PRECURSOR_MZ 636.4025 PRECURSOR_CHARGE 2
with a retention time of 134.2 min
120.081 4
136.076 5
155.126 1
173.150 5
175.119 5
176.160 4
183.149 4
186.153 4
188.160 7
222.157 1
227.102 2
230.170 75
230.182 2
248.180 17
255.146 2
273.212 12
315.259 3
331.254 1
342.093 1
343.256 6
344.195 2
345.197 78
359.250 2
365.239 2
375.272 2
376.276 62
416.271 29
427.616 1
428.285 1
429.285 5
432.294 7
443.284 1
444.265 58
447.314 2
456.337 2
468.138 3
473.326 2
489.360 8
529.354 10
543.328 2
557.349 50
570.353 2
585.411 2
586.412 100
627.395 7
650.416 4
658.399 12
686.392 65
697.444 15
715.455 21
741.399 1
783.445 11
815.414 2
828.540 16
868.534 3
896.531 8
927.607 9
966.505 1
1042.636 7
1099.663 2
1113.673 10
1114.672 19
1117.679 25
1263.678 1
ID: [TMT6plex]-DVIEPIK[TMT6plex] (99%)
Modified residues: a TMT 6/10/11-plex tag on the N-terminus and a TMT 6/10/11-plex tag on K7
Formula: C53[13C]8H104N10[15N]2O16
Matched intensity: 77%
Bond coverage: 6 of 6
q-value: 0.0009
From protein: Methylenetetrahydrofolate reductase (NADPH) (MTHFR, P42898)
Protein positions: 282-288
Precursor neutral mass: 1270.790 Da
Annotated peaks:
120.081 4 <none>
136.076 5 <none>
155.126 1 <none>
173.150 5 <none>
175.119 5 <none>
176.160 4 <none>
183.149 4 <none>
186.153 4 <none>
188.160 7 <none>
222.157 1 <none>
227.102 2 <internal EP>
230.170 75 <cleaved tag>
230.182 2 <none>
248.180 17 <none>
255.146 2 <none>
273.212 12 <none>
315.259 3 <none>
331.254 1 <none>
342.093 1 <none>
343.256 6 <none>
344.195 2 <none>
345.197 78 <b1>
359.250 2 <y1-NH3>
365.239 2 <none>
375.272 2 <none>
376.276 62 <y1>
416.271 29 <a2>
427.616 1 <none>
428.285 1 <none>
429.285 5 <none>
432.294 7 <none>
443.284 1 <none>
444.265 58 <b2>
447.314 2 <none>
456.337 2 <none>
468.138 3 <none>
473.326 2 <none>
489.360 8 <y2>
529.354 10 <a3>
543.328 2 <none>
557.349 50 <b3>
570.353 2 <none>
585.411 2 <none>
586.412 100 <y3>
627.395 7 <p-H2O++>
650.416 4 <none>
658.399 12 <a4>
686.392 65 <b4>
697.444 15 <y4-H2O>
715.455 21 <y4>
741.399 1 <none>
783.445 11 <b5>
815.414 2 <none>
828.540 16 <y5>
868.534 3 <a6>
896.531 8 <b6>
927.607 9 <y6>
966.505 1 <none>
1042.636 7 <none>
1099.663 2 <none>
1113.673 10 <none>
1114.672 19 <none>
1117.679 25 <none>
1263.678 1 <none>

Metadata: Taxon: Homo sapiens. Recorded for this sample: material: lung tissue; clinical group: never-smoker lung adenocarcinoma without EGFR or ALK alteration; extract: tryptic peptides, high-pH reversed-phase fraction, global proteome; fraction: 12. Digestion protease: trypsin. Spectra were recorded on Q Exactive using HCD fragmentation.